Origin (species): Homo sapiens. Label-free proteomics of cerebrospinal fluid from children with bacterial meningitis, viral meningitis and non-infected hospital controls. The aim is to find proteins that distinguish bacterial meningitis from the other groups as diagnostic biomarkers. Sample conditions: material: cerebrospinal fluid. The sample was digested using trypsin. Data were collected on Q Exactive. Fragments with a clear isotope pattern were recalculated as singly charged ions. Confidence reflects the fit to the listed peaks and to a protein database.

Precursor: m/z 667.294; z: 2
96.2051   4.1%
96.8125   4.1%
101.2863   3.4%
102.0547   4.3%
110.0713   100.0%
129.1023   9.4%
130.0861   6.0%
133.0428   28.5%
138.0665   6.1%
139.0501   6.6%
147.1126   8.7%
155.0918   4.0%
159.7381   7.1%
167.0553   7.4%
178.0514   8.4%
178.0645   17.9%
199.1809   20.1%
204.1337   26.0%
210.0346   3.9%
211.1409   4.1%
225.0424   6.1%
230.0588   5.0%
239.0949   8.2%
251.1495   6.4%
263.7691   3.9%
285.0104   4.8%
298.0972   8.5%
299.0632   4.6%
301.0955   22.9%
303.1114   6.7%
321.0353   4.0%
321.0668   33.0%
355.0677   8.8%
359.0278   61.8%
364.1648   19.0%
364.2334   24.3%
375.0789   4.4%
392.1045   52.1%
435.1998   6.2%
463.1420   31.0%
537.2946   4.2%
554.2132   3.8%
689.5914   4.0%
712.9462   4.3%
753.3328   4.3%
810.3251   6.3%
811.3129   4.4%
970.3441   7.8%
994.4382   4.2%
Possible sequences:
1. ILHC(cam)SC(cam)QAC(cam)GK | 0.99
Explained intensity: 41%
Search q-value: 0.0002
Protein: Neuroblastoma suppressor of tumorigenicity 1 (NBL1, P41271)
Species: Homo sapiens
Neutral mass: 1332.573 Da
Order not shown by the fragments: S5-Q7
Fragment matches: 147.1126 is y1, 204.1337 is y2, 364.1648 is y3, 435.1998 is y4, 810.3251 is y7, 970.3441 is y8, 554.2132 is y9++, 364.2334 is b3, 129.1023 is y1-H2O, 130.0861 is y1-NH3, 199.1809 is a2, 110.0713 is H immonium, 133.0428 is C(cam) immonium